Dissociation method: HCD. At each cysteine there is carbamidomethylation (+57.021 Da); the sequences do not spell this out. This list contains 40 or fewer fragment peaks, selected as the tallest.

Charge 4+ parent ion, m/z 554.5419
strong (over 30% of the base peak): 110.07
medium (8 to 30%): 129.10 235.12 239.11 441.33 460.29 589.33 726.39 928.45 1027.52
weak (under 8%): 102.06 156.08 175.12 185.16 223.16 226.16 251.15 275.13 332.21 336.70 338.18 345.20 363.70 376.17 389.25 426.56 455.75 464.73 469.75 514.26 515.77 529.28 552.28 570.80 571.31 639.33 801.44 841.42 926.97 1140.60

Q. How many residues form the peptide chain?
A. The peptide is 19 residues long.

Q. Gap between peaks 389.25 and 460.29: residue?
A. It works out to 71.04, which fits alanine (A) (residue mass 71.04).

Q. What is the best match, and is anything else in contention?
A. HPKTHVTHHLVSDHEATLR
Confidence in the match: 0.99

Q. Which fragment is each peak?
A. 102.06 [imm(E)]; 110.07 [imm(H)]; 175.12 [y1]; 223.16 [int(HL-CO)]; 226.16 [int(PK)]; 235.12 [b2]; 239.11 [int(TH)]; 251.15 [int(HL)]; 275.13 [int(HH)]; 338.18 [int(THV)]; 345.20 [b3-H2O]; 363.70 [y6^2]; 376.17 [int(THH)]; 389.25 [y3]; 426.56 [y11^3]; 460.29 [y4]; 464.73 [y8^2]; 469.75 [b8^2]; 514.26 [y9^2]; 529.28 [b9-H2O^2]; 570.80 [y10^2]; 571.31 [y10^2 isotope]; 589.33 [y5]; 639.33 [y11^2]; 726.39 [y6]; 801.44 [b7]; 841.42 [y7]; 926.97 [y16^2]; 928.45 [y8]; 1027.52 [y9]; 1140.60 [y10]

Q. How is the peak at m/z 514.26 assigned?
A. m/z: 514.26 | Ion: y9^2 | Description: the last 9 residues (VSDHEATLR), charge 2+